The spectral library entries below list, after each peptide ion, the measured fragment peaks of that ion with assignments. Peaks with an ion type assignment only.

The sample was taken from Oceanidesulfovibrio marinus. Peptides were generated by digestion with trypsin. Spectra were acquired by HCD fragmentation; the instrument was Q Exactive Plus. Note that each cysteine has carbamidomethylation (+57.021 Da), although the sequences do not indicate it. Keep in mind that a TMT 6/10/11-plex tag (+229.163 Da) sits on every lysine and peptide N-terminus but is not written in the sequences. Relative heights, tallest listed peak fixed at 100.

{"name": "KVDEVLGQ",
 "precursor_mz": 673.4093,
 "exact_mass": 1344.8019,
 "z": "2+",
 "mz_array": [1199.743, 1142.720, 1114.727, 1029.635, 1001.639, 930.566, 902.571, 801.523, 664.897, 664.402, 600.374, 587.429, 571.863, 515.321, 465.787, 344.145, 317.182, 230.170, 204.098, 187.071, 186.087, 171.113, 147.076, 101.071],
 "intensity_array": [7, 9, 1, 15, 4, 13, 2, 8, 15, 8, 43, 4, 90, 100, 64, 1, 9, 8, 33, 14, 2, 2, 41, 3],
 "assignment": ["b7", "b6", "a6", "b5", "a5", "b4", "a4", "b3", "prec-NH3^2", "prec-H2O^2", "b7^2", "b1", "b6^2", "b5^2", "b4^2", "int. VDE", "y3", "tag ion", "y2", "y2-NH3", "y2-H2O", "int. LG", "y1", "Imm-Q"]}
How sure: very high

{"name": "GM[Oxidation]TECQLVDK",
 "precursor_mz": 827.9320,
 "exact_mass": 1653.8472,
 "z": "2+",
 "mz_array": [1279.583, 1215.586, 1120.585, 1100.558, 1065.491, 1001.493, 991.547, 819.419, 818.927, 795.931, 703.454, 664.316, 600.317, 590.369, 491.302, 376.275, 287.191, 230.170],
 "intensity_array": [3, 4, 1, 1, 1, 1, 2, 2, 2, 100, 2, 1, 1, 2, 4, 22, 1, 9],
 "assignment": ["b9", "b9-CH4SO", "y7", "b8-CH4SO", "b7", "b7-CH4SO", "y6", "prec-NH3^2", "prec-H2O^2", "prec-CH4SO^2", "y4", "b4", "b4-CH4SO", "y3", "y2", "y1", "b1", "tag ion"]}
How sure: very high

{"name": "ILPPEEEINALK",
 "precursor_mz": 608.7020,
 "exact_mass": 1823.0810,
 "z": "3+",
 "mz_array": [1037.570, 779.482, 674.441, 489.360, 456.338, 376.275, 343.254, 315.259, 230.170, 102.055],
 "intensity_array": [2, 2, 3, 3, 4, 5, 100, 22, 48, 2],
 "assignment": ["b7", "b5", "y4", "y2", "b2", "y1", "b1", "a1", "tag ion", "Imm-E"]}
How sure: very high

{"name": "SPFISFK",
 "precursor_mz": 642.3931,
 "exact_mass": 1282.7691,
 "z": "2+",
 "mz_array": [967.581, 761.440, 723.460, 674.409, 633.388, 610.376, 561.318, 523.343, 376.275, 317.202, 289.207, 230.170, 120.081],
 "intensity_array": [34, 6, 9, 11, 11, 35, 8, 10, 51, 68, 20, 100, 9],
 "assignment": ["y6", "b5", "y4", "b4", "prec-H2O^2", "y3", "b3", "y2", "y1", "b1", "a1", "tag ion", "Imm-F"]}
How sure: very high